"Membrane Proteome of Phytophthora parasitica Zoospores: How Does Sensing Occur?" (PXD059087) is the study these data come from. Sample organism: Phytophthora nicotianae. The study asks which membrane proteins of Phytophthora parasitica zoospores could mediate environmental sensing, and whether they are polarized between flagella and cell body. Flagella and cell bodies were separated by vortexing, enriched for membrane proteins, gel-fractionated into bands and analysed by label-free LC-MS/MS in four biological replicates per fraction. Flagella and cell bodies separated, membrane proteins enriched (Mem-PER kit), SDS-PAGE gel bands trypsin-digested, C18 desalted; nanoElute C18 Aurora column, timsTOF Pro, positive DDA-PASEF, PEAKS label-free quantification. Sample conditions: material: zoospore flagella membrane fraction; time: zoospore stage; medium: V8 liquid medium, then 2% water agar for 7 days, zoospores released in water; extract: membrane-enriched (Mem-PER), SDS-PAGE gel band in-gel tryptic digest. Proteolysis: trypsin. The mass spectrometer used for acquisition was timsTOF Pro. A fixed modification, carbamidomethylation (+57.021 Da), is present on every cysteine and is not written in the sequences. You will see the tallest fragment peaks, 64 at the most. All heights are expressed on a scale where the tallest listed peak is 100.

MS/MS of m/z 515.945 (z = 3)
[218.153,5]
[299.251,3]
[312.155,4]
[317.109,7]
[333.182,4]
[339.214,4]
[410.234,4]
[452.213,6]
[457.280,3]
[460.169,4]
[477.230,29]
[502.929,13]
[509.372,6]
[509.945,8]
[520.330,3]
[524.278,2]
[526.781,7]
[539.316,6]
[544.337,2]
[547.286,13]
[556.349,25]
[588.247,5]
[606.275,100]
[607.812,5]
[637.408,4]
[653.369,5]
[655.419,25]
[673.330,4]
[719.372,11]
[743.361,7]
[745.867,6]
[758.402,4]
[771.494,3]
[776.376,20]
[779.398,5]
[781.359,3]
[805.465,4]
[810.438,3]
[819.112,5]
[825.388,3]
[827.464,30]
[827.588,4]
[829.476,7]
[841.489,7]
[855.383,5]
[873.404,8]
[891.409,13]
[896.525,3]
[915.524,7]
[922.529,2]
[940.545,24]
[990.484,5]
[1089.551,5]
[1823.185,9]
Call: KVQTVVDGLEGSDAK (prob. 0.99)
Modified residues: none | Chemical formula: C65H112N18O25 | Calculated mass: 1544.8046 Da | Matched intensity: 66% | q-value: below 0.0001 | Neutral mass: 1544.813 Da | Order not fixed by the main ion series: K1-T4, G11-S12, A14-K15
Peaks accounted for:
| m/z | ion |
|---|---|
| 218.153 | y2 |
| 333.182 | y3 |
| 457.280 | b4 |
| 477.230 | y5 |
| 509.945 | p-H2O+++ |
| 526.781 | b10-NH3++ |
| 539.316 | b5-NH3 |
| 556.349 | b5 |
| 606.275 | y6 |
| 637.408 | b6-H2O |
| 655.419 | b6 |
| 719.372 | y7 |
| 776.376 | y8 |
| 810.438 | b8-NH3 |
| 827.464 | b8 |
| 873.404 | y9-H2O |
| 891.409 | y9 |
| 922.529 | b9-H2O |
| 940.545 | b9 |
| 990.484 | y10 |
| 1089.551 | y11 |